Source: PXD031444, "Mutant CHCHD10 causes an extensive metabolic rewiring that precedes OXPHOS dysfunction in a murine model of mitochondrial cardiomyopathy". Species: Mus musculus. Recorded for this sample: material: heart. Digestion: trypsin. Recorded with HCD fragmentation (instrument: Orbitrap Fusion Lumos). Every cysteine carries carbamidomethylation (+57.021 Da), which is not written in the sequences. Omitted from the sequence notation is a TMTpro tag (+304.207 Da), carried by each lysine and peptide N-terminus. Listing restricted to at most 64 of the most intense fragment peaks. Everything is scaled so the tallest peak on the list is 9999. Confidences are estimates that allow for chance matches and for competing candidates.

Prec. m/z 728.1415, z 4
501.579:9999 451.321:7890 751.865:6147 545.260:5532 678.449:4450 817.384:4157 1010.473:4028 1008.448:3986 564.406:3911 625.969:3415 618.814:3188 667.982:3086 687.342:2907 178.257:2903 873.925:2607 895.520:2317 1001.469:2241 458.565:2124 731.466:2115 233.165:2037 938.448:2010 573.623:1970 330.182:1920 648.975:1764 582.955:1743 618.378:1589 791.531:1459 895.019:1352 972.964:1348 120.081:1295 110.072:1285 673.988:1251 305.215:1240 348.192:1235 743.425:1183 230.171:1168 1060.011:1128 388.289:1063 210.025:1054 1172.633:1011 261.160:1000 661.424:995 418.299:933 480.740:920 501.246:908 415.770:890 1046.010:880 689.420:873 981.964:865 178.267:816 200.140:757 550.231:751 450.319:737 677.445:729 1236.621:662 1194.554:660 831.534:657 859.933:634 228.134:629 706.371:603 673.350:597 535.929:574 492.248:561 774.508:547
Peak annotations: y1 +K (451.321), y2 +L (564.406), y3 +N (678.449), y4 +I (791.531), b6^2 (480.740), b8 +LY (1236.621), b8^2 (618.814), b9^2 +H (687.342), b9^3 (458.565), b10^2 +E (751.865), b10^3 (501.579), b11^2 +M (817.384), b11^3 (545.260), b12^2 +I (873.925), b12^3 (582.955), b13^2 +E (938.448), b13^3 (625.969), b14^2 +S (981.964), b15^2 +G (1010.473), b15^3 (673.988), b16^2 +V (1060.011), y3-NH3 (661.424), y4-NH3 (774.508), b14-H2O^2 (972.964), b15-H2O^2 (1001.469), IN-CO internal (200.140), IN internal (228.134), imm(H) (110.072), intact tag (305.215)
Candidates, best first: {"TREGN[Ammonia-loss]DLYHEMIESGVINLK": "favoured, 65%", "none of these": "outside chance, 35%"}